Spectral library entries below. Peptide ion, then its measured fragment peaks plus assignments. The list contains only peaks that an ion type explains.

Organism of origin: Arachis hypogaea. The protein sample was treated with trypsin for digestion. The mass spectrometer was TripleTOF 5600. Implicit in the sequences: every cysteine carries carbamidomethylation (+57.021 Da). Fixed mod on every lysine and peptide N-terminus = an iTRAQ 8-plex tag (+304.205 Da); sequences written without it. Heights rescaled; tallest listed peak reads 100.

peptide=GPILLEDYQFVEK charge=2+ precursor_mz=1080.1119
(305.212 4%) "intact tag"
(362.233 10%) "b1"
(451.312 9%) "y1"
(544.379 2%) "a3"
(562.349 1%) "y2-H2O"
(572.365 5%) "b3"
(580.359 4%) "y2"
(679.433 2%) "y3"
(685.450 11%) "b4"
(798.547 1%) "b5"
(927.598 3%) "b6"
(1042.604 5%) "b7"
(1071.595 3%) "precursor-NH3²⁺"
(1117.631 2%) "y6"
(1205.660 1%) "b8"
(1232.652 6%) "y7"
(1333.746 3%) "b9"
(1361.707 3%) "y8"
(1474.755 3%) "y9"
(2159.204 100%) "precursor"
Confidence: near certain

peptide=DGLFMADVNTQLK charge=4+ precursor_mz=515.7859
(104.052 10%) "imm M"
(305.208 30%) "intact tag"
(318.112 21%) "internal MAD"
(420.238 49%) "b1"
(451.315 81%) "y1"
(477.258 100%) "b2"
(511.281 39%) "precursor-H2O⁴⁺"
(562.352 39%) "a3"
(564.395 26%) "y2"
(590.341 73%) "b3"
(709.411 10%) "a4"
(737.410 38%) "b4"
Confidence: near certain

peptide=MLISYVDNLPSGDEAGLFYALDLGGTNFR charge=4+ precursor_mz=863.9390
(136.076 88%) "imm Y"
(175.119 17%) "y1"
(185.093 10%) "internal PS"
(207.114 9%) "internal YA-CO"
(235.109 12%) "internal YA"
(242.114 9%) "internal PSG"
(305.212 11%) "intact tag"
(357.142 42%) "internal PSGD"
(419.204 12%) "y3-NH3"
(436.251 98%) "b1"
(521.346 14%) "a2"
(549.338 97%) "b2"
(557.221 9%) "internal PSGDEA"
(594.296 35%) "y5"
(634.423 9%) "a3"
(651.327 76%) "y6"
(662.415 49%) "b3"
(731.438 46%) "b4-H2O"
(749.445 25%) "b4"
(764.408 100%) "y7"
(879.435 50%) "y8"
(894.504 21%) "b5-H2O"
(912.521 30%) "b5"
(992.523 29%) "y9"
(1011.582 11%) "b6"
(1063.568 19%) "y10"
(1126.622 32%) "b7"
(1226.605 10%) "y11"
(1240.670 25%) "b8"
(1353.729 11%) "b9"
(1373.681 26%) "y12"
Confidence: near certain